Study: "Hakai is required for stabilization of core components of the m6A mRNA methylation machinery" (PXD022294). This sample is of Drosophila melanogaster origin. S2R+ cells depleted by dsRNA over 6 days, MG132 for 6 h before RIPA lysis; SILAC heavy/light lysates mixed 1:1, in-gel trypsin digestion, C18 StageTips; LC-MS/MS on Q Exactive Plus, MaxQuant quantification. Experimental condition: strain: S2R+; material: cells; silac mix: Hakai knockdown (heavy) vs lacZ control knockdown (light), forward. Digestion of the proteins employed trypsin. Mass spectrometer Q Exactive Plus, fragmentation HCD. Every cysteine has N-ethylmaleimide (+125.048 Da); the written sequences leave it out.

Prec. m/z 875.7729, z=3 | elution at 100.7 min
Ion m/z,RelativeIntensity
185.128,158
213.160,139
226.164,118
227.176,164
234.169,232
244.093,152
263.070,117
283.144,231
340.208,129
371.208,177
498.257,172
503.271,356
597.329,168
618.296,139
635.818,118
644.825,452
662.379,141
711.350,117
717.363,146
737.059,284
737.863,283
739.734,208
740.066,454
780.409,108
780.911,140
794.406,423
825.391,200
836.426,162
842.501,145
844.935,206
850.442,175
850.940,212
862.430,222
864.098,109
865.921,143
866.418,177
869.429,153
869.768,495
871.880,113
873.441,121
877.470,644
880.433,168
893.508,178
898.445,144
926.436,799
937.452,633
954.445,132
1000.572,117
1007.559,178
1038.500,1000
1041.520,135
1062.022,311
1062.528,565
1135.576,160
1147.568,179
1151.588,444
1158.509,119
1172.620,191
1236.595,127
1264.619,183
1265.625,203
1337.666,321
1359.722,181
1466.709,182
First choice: FGR(+10)PNENTPK(+8)EWLTGYVDYNAK(+8), 0.99
Formula: C100[13C]18H171N23[15N]8O36; Explained intensity: 61%; Cleavages seen: 15 of 21; Observed mass: 2624.297 Da; Residues whose order the peaks leave open: F1-R3, P4-E6, P9-K10, A21-K22
Explained peaks:
y2 +AK(+8): 226.164
y3 +N: 340.208
y4 +Y: 503.271
y5 +D: 618.296
y6 +V: 717.363
y7 +Y: 880.433
y8 +G: 937.452
y9 +T: 1038.500
y10 +L: 1151.588
y11 +W: 1337.666
y12 +E: 1466.709
y14^2+ +PK(+8): 850.442
b3 +FGR(+10): 371.208
b6 +PNE: 711.350
b7 +N: 825.391
b8 +T: 926.436
b11^2+ +PK(+8)E: 644.825
b12^2+ +W: 737.863
b13^2+ +L: 794.406
b14^2+ +T: 844.935
b15^2+ +G: 873.441
b18^2+ +YVD: 1062.022
b5-NH3^2+: 283.144
b11-H2O^2+: 635.818
b14-NH3^2+: 836.426
a8: 898.445
prec-H2O^3+: 869.768
internal PK(+8): 234.169
internal NE: 244.093
internal PK(+8)EWL: 662.379
y14^2+ iso1: 850.940
b18^2+ iso1: 1062.528